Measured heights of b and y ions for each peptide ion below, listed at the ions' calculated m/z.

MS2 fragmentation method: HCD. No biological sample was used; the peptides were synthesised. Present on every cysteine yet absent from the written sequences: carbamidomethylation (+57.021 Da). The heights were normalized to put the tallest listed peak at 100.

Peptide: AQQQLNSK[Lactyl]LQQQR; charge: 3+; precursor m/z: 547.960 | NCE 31
175.119 33 y1
200.103 47 b2
280.151 2 y4^2
303.178 25 y2
328.162 17 b3
336.693 2 y5^2
431.236 57 y3
436.751 4 y6^2
456.220 18 b4
480.267 3 y7^2
537.289 2 y8^2
559.295 100 y4
569.304 23 b5
593.831 1 y9^2
657.860 1 y10^2
672.379 97 y5
683.347 8 b6
721.889 1 y11^2
734.381 1 b12^2
770.379 19 b7
872.495 15 y6
959.527 18 y7
970.495 2 b8
1073.570 5 y8
1186.654 1 y9

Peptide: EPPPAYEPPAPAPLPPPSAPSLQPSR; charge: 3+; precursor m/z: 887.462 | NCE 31
175.119 8 y1
244.135 1 y4^2
262.151 1 y2
324.155 1 b3
359.204 8 y3
392.719 1 y7^2
428.238 2 y8^2
487.262 2 y4
492.245 1 b5
520.280 12 y10^2
568.807 69 y11^2
617.333 100 y12^2
655.309 5 b6
687.378 1 y6
722.401 1 y14^2
784.431 23 y7
855.468 4 y8
881.404 4 b8
890.491 1 y18^2
939.018 2 y19^2
942.500 3 y9
978.457 1 b9
1039.553 29 y10
1049.494 21 b10
1136.606 27 y11
1217.584 16 b12
1233.659 48 y12
1314.636 1 b13
1346.743 4 y13
1427.721 7 b14
1443.795 2 y14
1514.833 1 y15
1611.885 1 y16

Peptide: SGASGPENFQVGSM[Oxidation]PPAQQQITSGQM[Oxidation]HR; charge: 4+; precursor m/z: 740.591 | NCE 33
145.061 94 b2
175.119 91 y1
216.098 100 b3
230.110 15 y3^2
303.130 34 b4
312.178 35 y2
360.151 29 b5
586.247 40 b7
700.290 73 b8
847.358 74 b9
871.409 22 y15^2
975.417 84 b10
1074.485 26 b11
1130.534 16 y20^2
1131.506 18 b12
1218.539 20 b13

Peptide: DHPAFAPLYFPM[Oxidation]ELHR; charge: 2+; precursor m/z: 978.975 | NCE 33
175.119 16 y1
253.093 100 b2
312.178 2 y2
350.146 14 b3
421.183 26 b4
425.262 5 y3
568.251 17 b5
639.289 13 b6
798.393 14 y6
945.461 10 y7
1108.524 7 y8
1318.661 28 y10
1389.698 8 y11
1536.767 6 y12
1704.857 5 y14

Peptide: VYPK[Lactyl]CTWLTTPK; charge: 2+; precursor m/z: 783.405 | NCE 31
147.113 16 y1
244.166 100 y2
263.139 8 b2
345.213 6 y3
360.192 1 b3
446.261 5 y4
559.345 4 y5
733.871 1 y11^2
745.424 2 y6
846.472 5 y7

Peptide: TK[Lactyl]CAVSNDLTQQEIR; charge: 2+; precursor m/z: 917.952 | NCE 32
175.119 69 y1
288.203 10 y2
302.171 100 b2
417.246 26 y3
474.708 4 b8^2
533.239 4 b4
545.304 73 y4
581.774 8 b10^2
645.803 11 b11^2
673.363 42 y5
887.495 42 y7
948.409 5 b8
1203.596 44 y10
1302.665 40 y11
1373.702 51 y12